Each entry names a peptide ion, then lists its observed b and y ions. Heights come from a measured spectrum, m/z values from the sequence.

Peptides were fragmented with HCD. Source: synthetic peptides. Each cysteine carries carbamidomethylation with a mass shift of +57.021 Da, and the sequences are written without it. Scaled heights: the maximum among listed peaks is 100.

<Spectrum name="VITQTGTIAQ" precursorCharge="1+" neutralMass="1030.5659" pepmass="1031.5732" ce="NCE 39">
<productMz>147.076 213.160 218.114 314.207 432.245 543.314 600.335 701.383</productMz>
<RelativeIntensity>27.0 100.0 35.9 26.8 0.6 6.9 1.4 1.0</RelativeIntensity>
<annotation>"y1" "b2" "y2" "b3" "y4" "b5" "b6" "b7"</annotation>
</Spectrum>

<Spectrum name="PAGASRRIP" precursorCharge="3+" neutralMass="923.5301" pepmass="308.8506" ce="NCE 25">
<productMz>116.071 169.097 378.727 405.241 414.246</productMz>
<RelativeIntensity>3.7 1.3 24.1 1.2 100.0</RelativeIntensity>
<annotation>"y1" "b2" "y7²⁺" "b8²⁺" "y8²⁺"</annotation>
</Spectrum>

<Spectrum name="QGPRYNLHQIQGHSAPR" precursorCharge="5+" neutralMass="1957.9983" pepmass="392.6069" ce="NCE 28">
<productMz>136.589 175.119 186.087 215.624 272.172 284.154 312.664 322.835 343.209 358.677 376.694 377.532 415.219 415.227 430.241 433.236 453.241 483.749 497.265 507.595 565.794 567.300 602.305 604.320 624.321 679.358 752.380 865.464 993.522</productMz>
<RelativeIntensity>0.8 15.2 3.6 1.0 32.2 15.3 11.1 3.6 23.7 2.7 8.3 20.1 7.2 7.2 100.0 18.3 9.7 9.7 14.1 5.0 18.6 9.5 5.2 3.5 23.6 1.3 17.3 6.1 2.5</RelativeIntensity>
<annotation>"y2²⁺" "y1" "b2" "y4²⁺" "y2" "y5²⁺" "y6²⁺" "b8³⁺" "y3" "b6²⁺" "y7²⁺" "y10³⁺" "b7²⁺" "y11³⁺" "y4" "y8²⁺" "y12³⁺" "b8²⁺" "y9²⁺" "y13³⁺" "y10²⁺" "y5" "b5" "b10²⁺" "y6" "y12²⁺" "y7" "y8" "y9"</annotation>
</Spectrum>

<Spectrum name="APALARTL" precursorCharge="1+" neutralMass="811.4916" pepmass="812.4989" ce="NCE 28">
<productMz>353.218 424.255 580.357 681.404</productMz>
<RelativeIntensity>45.0 29.0 100.0 63.4</RelativeIntensity>
<annotation>"b4" "b5" "b6" "b7"</annotation>
</Spectrum>

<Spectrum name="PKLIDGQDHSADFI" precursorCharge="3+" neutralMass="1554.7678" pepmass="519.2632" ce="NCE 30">
<productMz>132.102 226.155 279.170 339.239 452.323 502.762 546.278 567.350 581.796 639.310 712.844 867.457</productMz>
<RelativeIntensity>42.1 7.0 7.9 5.4 4.7 3.9 4.6 3.0 2.7 100.0 39.3 3.3</RelativeIntensity>
<annotation>"y1" "b2" "y2" "b3" "b4" "b9²⁺" "b10²⁺" "b5" "b11²⁺" "b12²⁺" "b13²⁺" "b8"</annotation>
</Spectrum>

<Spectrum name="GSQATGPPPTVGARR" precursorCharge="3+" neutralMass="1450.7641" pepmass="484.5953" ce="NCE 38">
<productMz>145.061 175.119 230.143 273.119 279.677 330.201 344.156 378.727 402.257 427.254 445.204 459.279 475.780 504.291 554.815 558.347 590.333 654.363 659.395 756.448 853.500 950.553</productMz>
<RelativeIntensity>11.3 38.0 0.9 18.8 1.5 3.4 8.6 34.3 2.2 100.0 1.2 12.3 81.3 83.0 82.2 6.5 58.8 3.5 5.9 38.1 46.7 2.3</RelativeIntensity>
<annotation>"b2" "y1" "y4²⁺" "b3" "y5²⁺" "y6²⁺" "b4" "y7²⁺" "y3" "y8²⁺" "b5" "y4" "y9²⁺" "y10²⁺" "y11²⁺" "y5" "y12²⁺" "y13²⁺" "y6" "y7" "y8" "y9"</annotation>
</Spectrum>

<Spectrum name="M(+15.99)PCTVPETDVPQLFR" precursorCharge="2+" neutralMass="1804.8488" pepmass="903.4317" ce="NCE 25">
<productMz>175.119 245.095 322.187 405.126 435.271 506.174 601.314 605.242 650.848 660.383 759.451 781.388 829.914 831.338 874.478 932.385 975.526 1047.412 1104.568 1146.481 1201.621 1300.690 1371.592 1401.737 1484.676 1561.768 1631.744 1658.821</productMz>
<RelativeIntensity>1.6 2.6 1.4 4.5 0.7 6.0 7.0 30.2 1.0 13.8 7.7 3.3 3.8 1.1 2.2 0.3 3.1 1.6 1.3 3.7 100.0 8.3 0.2 7.3 0.7 2.7 0.2 0.6</RelativeIntensity>
<annotation>"y1" "b2" "y2" "b3" "y3" "b4" "y10²⁺" "b5" "y11²⁺" "y5" "y6" "y13²⁺" "y14²⁺" "b7" "y7" "b8" "y8" "b9" "y9" "b10" "y10" "y11" "b12" "y12" "b13" "y13" "b14" "y14"</annotation>
</Spectrum>

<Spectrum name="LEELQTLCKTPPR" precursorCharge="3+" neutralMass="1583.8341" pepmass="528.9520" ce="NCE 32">
<productMz>175.119 185.116 235.640 243.134 272.172 299.687 369.224 372.177 379.703 436.245 470.272 485.261 486.768 550.798 598.367 607.340 613.319 671.861 705.869 714.367 736.382 758.398 827.451 871.482 972.530 1100.588 1213.672</productMz>
<RelativeIntensity>6.6 0.5 0.3 49.7 3.9 1.3 58.2 11.8 6.7 5.6 23.6 1.8 16.5 23.6 14.9 38.7 1.3 100.0 0.7 3.3 58.2 31.2 1.1 14.5 23.3 9.0 1.1</RelativeIntensity>
<annotation>"y1" "y3²⁺" "y4²⁺" "b2" "y2" "y5²⁺" "y3" "b3" "y6²⁺" "y7²⁺" "y4" "b4" "y8²⁺" "y9²⁺" "y5" "y10²⁺" "b5" "y11²⁺" "b12²⁺" "b6" "y12²⁺" "y6" "b7" "y7" "y8" "y9" "y10"</annotation>
</Spectrum>

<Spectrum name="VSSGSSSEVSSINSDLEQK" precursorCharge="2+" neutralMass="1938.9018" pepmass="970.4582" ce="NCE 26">
<productMz>147.113 187.108 275.171 331.161 404.214 418.193 517.298 632.325 719.357 721.300 820.368 833.400 833.892 877.408 907.400 920.924 946.484 1033.516 1107.516 1120.548 1219.616 1348.659 1435.691 1522.723</productMz>
<RelativeIntensity>4.1 2.5 8.3 2.5 14.6 3.3 10.5 8.4 13.9 24.5 28.1 51.1 6.2 24.5 10.1 12.2 19.6 39.7 3.8 100.0 43.5 18.0 13.4 8.9</RelativeIntensity>
<annotation>"y1" "b2" "y2" "b4" "y3" "b5" "y4" "y5" "y6" "b8" "b9" "y7" "y16²⁺" "y17²⁺" "b10" "y18²⁺" "y8" "y9" "b12" "y10" "y11" "y12" "y13" "y14"</annotation>
</Spectrum>

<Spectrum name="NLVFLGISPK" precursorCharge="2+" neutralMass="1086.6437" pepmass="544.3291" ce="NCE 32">
<productMz>147.113 228.134 244.166 327.203 331.198 381.231 444.282 474.271 501.303 587.355 614.387 644.377 757.461 761.456 860.524 973.608</productMz>
<RelativeIntensity>3.3 60.3 22.5 41.4 33.7 1.1 3.2 2.8 30.0 0.4 28.9 0.7 0.4 100.0 91.0 1.1</RelativeIntensity>
<annotation>"y1" "b2" "y2" "b3" "y3" "y7²⁺" "y4" "b4" "y5" "b5" "y6" "b6" "b7" "y7" "y8" "y9"</annotation>
</Spectrum>

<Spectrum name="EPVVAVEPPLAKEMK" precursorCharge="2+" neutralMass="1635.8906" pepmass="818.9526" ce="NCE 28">
<productMz>147.113 326.171 425.239 496.277 595.345 724.388 913.518 1042.560 1141.629 1212.666 1311.734</productMz>
<RelativeIntensity>47.9 16.7 14.0 25.7 16.9 27.5 100.0 36.2 25.7 35.9 16.5</RelativeIntensity>
<annotation>"y1" "b3" "b4" "b5" "b6" "b7" "y8" "y9" "y10" "y11" "y12"</annotation>
</Spectrum>

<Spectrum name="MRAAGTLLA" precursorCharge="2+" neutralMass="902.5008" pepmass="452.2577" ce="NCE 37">
<productMz>203.139 288.149 430.223 487.245 588.292 701.376 814.460</productMz>
<RelativeIntensity>26.2 5.5 3.3 4.7 82.4 100.0 2.9</RelativeIntensity>
<annotation>"y2" "b2" "b4" "b5" "b6" "b7" "b8"</annotation>
</Spectrum>